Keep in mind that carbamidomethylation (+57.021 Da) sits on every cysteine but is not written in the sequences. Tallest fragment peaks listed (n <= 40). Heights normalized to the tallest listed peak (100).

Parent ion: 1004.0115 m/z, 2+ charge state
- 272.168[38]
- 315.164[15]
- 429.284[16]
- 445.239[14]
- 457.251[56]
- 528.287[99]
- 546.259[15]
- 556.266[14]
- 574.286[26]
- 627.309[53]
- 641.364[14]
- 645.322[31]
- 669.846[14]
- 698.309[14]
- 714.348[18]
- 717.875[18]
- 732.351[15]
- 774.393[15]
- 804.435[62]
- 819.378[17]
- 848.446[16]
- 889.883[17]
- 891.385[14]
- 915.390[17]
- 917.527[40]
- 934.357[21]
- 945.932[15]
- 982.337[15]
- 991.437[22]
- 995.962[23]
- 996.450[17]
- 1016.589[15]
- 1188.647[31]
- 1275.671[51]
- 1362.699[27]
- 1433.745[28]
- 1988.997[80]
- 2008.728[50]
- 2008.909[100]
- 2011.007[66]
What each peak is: {"272.17": "y2 +PR", "457.25": "y4 +GQ", "528.29": "y5 +A", "641.36": "y6 +I", "804.44": "y7 +Y", "917.53": "y8 +L", "1016.59": "y9 +V", "1188.65": "y11 +GD", "1275.67": "y12 +S", "1362.70": "y13 +S", "1433.75": "y14 +A", "315.16": "b3 +TVN", "574.29": "b6 +SAT", "645.32": "b7 +A", "732.35": "b8 +S", "819.38": "b9 +S", "991.44": "b11 +GD", "556.27": "b6-H2O", "627.31": "b7-H2O", "714.35": "b8-H2O"}
Putative peptide: TVNSATASSGDVLYIAGQPR (0.99)
Formula: C85H139N25O31
Bond coverage: 12 of 19
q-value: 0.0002
Protein match: Integrin alpha-1 (ITGA1, P56199)
Taxon: Homo sapiens
Observed mass: 2006.008 Da
Residues whose order the peaks leave open: T1-N3, S4-T6, G10-D11, G17-Q18, P19-R20

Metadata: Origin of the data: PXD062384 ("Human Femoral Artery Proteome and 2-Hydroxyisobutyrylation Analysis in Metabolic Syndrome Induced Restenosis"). This sample is of Homo sapiens origin. Digestion protease: trypsin. Data acquired on timsTOF Pro. Note that fragments of known charge are reported as if singly charged.